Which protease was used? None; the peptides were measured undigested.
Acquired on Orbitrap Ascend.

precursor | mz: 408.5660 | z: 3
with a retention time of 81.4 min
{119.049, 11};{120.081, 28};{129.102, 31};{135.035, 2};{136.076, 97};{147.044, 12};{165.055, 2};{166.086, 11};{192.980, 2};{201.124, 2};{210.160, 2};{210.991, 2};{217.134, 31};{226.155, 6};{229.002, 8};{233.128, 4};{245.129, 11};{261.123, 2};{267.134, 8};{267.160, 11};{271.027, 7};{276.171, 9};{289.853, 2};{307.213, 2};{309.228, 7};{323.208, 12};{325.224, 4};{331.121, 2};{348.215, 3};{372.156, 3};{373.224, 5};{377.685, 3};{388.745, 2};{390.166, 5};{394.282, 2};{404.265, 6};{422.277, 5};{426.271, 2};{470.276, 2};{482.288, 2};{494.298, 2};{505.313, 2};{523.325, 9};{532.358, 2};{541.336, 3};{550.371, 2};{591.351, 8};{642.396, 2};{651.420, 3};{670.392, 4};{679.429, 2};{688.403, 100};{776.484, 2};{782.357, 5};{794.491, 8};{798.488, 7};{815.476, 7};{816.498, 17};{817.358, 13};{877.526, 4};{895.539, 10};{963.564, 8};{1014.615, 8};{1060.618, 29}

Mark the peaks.
y6 (688.403), immonium Y (136.076), PF-CO internal (217.134), y9 (1060.618), immonium F (120.081), y7 (816.498), KPP internal (323.208), y1 (166.086), PF internal (245.129), PPKVT internal (523.325), FK internal (276.171), y5 (591.351), y2 (267.134), y8 (963.564), y7-H2O (798.488), KP internal (226.155), PFK internal (373.224), PPKV internal (422.277), y6-H2O (670.392), a2 (233.128), PKV internal (325.224), y8²⁺ (482.288), y4 (494.298), b8-H2O²⁺ (470.276), b2 (261.123), VT internal (201.124), PKVT internal (426.271)

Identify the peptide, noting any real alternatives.
YPFKPPKVTF (99%)

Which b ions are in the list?
b2.

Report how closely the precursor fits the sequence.
m/z calculated: 408.5656. Resulting error: +0.9 ppm.